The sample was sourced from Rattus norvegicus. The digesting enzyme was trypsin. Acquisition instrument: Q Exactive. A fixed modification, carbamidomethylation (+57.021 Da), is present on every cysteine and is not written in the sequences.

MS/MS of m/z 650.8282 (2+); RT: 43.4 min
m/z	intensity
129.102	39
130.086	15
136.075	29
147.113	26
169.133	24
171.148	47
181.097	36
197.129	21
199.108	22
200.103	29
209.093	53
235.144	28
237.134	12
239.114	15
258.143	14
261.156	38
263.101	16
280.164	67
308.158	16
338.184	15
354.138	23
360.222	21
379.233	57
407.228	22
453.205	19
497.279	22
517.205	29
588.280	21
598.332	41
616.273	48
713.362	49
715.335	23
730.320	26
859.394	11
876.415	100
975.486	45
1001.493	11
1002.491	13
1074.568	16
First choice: EPVVYDTHVNK
Probability: 99%
Lower-ranked matches: none
Modifications: none; Chemical formula: C58H89N15O19; Theoretical neutral mass: 1299.6459 Da; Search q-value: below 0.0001; Stretches of unproven order: E1-P2
Annotated peaks: y7 876.42, b2-H2O 209.09, y6 713.36, y8 975.49, y5 598.33, y1-H2O 129.10, y2 261.16, internal-YDTH 517.21, imm. Y 136.08, y1 147.11, internal-PV-CO 169.13, y4 497.28, a2 199.11, b4-H2O 407.23, internal-PV 197.13, y3 360.22, y9 1074.57, b3-H2O 308.16, internal-TH 239.11, y1-NH3 130.09, internal-THV 338.18, internal-HV 237.13, y7-NH3 859.39